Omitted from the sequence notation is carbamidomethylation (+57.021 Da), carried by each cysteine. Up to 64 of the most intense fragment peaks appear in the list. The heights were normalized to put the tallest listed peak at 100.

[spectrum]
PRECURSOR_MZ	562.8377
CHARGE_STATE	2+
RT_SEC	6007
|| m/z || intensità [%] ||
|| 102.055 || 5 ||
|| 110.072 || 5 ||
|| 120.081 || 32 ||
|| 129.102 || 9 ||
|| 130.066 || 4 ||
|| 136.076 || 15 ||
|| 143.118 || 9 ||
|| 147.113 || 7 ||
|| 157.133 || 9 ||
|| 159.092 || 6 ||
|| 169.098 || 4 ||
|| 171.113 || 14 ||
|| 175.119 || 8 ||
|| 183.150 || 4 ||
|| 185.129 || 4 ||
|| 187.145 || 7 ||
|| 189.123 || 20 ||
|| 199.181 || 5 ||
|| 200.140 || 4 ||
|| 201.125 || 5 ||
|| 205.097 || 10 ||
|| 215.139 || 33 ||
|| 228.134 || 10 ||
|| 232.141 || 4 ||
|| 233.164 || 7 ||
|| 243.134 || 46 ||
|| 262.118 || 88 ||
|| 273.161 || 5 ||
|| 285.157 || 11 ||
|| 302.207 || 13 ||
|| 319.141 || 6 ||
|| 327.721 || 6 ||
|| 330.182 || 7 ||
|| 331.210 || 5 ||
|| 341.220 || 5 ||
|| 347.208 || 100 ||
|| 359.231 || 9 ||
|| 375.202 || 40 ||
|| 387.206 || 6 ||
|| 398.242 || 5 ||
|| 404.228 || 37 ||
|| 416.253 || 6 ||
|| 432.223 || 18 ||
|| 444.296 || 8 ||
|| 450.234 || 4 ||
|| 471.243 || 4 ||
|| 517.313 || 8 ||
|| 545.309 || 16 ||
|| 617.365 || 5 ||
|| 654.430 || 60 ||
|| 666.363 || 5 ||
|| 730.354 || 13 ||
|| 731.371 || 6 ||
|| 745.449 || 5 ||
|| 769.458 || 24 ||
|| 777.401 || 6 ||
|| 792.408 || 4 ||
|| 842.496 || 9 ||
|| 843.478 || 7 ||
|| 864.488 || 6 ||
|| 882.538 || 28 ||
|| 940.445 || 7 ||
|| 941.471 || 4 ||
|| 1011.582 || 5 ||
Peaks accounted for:
ion	m/z
immonium E	102.055
y1	175.119
a2	215.139
y2	232.141
b2	243.134
y6^2+	327.721
y3	331.210
y4	444.296
b4	471.243
y6	654.430
y7	769.458
y8	882.538
y9	1011.582
Leading candidate: LEIDPIIVGR
Reliability: near certain, 99%
Formula: C51H89N13O15
Backbone bonds with an ion: 8 of 9
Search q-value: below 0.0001
Precursor neutral mass: 1123.661 Da
Residues whose order the peaks leave open: P5-I6

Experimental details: Protease: trypsin. The instrument in this experiment was Orbitrap Exploris 480; ions were fragmented by HCD.